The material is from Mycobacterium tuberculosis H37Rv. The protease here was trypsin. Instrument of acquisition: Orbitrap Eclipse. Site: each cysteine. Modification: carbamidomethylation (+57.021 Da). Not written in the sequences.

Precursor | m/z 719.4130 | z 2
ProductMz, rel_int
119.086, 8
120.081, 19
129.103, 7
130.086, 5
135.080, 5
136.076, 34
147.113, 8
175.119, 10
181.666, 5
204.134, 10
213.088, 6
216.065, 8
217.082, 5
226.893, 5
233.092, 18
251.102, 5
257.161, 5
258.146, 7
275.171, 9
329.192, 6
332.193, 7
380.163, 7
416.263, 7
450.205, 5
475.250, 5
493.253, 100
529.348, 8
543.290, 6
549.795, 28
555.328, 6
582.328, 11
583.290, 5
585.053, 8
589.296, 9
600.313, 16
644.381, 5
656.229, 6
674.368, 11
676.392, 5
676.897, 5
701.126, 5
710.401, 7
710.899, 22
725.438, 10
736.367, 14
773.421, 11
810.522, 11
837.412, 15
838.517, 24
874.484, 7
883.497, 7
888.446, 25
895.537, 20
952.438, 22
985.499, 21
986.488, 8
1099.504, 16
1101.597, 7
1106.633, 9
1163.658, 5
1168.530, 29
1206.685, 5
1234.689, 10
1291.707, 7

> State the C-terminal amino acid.
Lysine (K)

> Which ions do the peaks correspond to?
129.103: y1-H2O, 130.086: y1-NH3, 147.113: y1, 204.134: y2, 257.161: y3-H2O, 258.146: y3-NH3, 275.171: y3, 332.193: y4, 543.290: y6, 555.328: b5, 582.328: b12 2+, 583.290: y7-NH3, 600.313: y7, 710.401: parent-H2O 2+, 710.899: parent-NH3 2+, 725.438: b7, 810.522: a8, 838.517: b8, 883.497: y10, 895.537: b9, 1106.633: b11, 1163.658: b12, 1206.685: y13-H2O, 1234.689: b13, 1291.707: b14

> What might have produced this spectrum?
RGEVIGLLGPNGAGK
Assignment confidence: confident
Alternatives: none found

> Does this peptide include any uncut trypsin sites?
1 in total, after R1.

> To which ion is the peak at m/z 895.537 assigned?
That's b9 at m/z 895.537, in other words the first 9 residues (RGEVIGLLG), charge 1+.